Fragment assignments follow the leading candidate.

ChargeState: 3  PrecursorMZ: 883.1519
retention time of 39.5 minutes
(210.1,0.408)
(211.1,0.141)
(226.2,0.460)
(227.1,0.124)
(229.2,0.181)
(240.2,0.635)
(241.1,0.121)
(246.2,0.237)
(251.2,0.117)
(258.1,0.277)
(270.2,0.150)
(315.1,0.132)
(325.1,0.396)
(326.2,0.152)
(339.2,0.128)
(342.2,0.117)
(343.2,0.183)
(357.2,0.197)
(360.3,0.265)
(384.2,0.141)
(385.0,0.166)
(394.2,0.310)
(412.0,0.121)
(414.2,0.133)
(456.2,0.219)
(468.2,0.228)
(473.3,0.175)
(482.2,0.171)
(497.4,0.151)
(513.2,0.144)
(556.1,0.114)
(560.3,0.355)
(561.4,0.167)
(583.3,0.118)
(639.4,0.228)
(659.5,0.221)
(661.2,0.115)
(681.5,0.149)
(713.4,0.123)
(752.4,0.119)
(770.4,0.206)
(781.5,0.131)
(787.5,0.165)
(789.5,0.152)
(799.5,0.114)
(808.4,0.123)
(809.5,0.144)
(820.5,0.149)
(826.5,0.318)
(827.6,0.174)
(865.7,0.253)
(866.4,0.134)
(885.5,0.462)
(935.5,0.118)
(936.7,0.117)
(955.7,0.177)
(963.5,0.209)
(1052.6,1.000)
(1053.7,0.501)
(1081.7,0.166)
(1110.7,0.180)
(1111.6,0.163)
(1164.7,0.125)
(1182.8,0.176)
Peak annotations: 229.2 (y2-NH3), 240.2 (b2-H2O), 246.2 (y2), 258.1 (b2), 339.2 (b3-H2O), 342.2 (y3-H2O), 343.2 (y3-NH3), 357.2 (b3 or b6++), 360.3 (y3), 394.2 (y7++), 468.2 (b4-H2O), 473.3 (y4), 556.1 (b9++), 560.3 (y5), 561.4 (y5 iso1), 659.5 (y6), 713.4 (b6), 787.5 (y7), 789.5 (b13-H2O++), 809.5 (b7-NH3), 826.5 (b7), 827.6 (b7 iso1), 935.5 (a8), 955.7 (y9), 963.5 (b8), 1052.6 (y10), 1053.7 (y10 iso1), 1081.7 (y19++), 1110.7 (b9)
Top hit: KEVENLLHFVEKEPAPQVSLNVK (0.99)
Molecular formula: C120H195N31O36
Backbone bonds with an ion: 14 of 22
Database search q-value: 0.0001
Source protein: Helicase ARIP4 (RAD54L2, Q9Y4B4)
Residues: 901-923
Taxon: Homo sapiens

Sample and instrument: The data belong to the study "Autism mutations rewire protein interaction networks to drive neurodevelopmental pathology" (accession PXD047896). Derived from Homo sapiens. Strep-tag affinity purification on MagStrep beads (KingFisher), on-bead reduction, alkylation and trypsin digestion, C18 desalting; NPC lysates processed by SP3 with Lys-C/trypsin; label-free LC-MS/MS on Orbitrap Fusion Lumos. Recorded for this sample: method: Orbitrap Fusion Lumos, label-free. enzyme=trypsin. Fragmentation was done with HCD. Fragment tolerance: 0.5 m/z.